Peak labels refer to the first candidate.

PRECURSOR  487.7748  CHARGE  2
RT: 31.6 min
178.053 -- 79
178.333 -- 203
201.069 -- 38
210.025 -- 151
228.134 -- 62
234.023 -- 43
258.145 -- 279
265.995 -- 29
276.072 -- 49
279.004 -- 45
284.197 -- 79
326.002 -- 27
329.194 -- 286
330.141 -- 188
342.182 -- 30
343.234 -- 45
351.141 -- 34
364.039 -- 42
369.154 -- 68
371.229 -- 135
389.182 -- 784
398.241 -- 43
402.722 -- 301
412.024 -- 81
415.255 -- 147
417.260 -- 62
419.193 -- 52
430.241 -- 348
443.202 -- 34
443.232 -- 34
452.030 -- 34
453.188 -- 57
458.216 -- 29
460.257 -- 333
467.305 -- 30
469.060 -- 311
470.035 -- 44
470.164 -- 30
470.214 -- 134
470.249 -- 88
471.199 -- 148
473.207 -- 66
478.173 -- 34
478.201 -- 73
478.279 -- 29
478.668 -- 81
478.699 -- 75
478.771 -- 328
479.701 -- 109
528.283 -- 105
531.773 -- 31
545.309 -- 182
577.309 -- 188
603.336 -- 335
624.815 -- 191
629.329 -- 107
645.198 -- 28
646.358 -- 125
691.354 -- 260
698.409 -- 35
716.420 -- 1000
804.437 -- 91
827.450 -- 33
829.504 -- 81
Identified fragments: y3 = 329.194; y4 = 430.241; y5 = 577.309; y6 = 691.354; y7 = 804.437; y7^2+ = 402.722; b3 = 284.197; b4 = 398.241; b5 = 545.309; b6 = 646.358; b5-NH3 = 528.283; b6-NH3 = 629.329; parent-H2O^2+ = 478.771
Ranked matches:
1. GILNFTPGR, 0.99
Bond coverage: 5 of 8 | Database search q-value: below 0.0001 | Source protein: Redox-sensing transcriptional repressor Rex (rex, P60385) | Residues whose order the peaks leave open: G1-I2, P7-R9

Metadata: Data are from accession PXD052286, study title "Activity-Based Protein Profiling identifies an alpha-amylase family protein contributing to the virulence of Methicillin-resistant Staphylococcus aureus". The sample was prepared from Staphylococcus aureus. Activity-based protein profiling was used to find active retaining glycosidases in methicillin-resistant Staphylococcus aureus as possible drug targets. Live USA300 JE2 cells were labelled with a cocktail of three biotinylated glycosidase probes or with DMSO vehicle, in three biological replicates, and the probe-bound proteins were enriched on streptavidin and identified by LC-MS/MS. Candidate enzymes were then tested by CRISPRi silencing for growth, biofilm formation and virulence. Experimental condition: strain: USA300 JE2; material: cells; medium: tryptic soy agar with 100 mM MgCl2; time: 24 h growth; extract: streptavidin enrichment of probe-labelled proteins. Protease for the digest: trypsin. Data were collected with CID fragmentation on LTQ Orbitrap.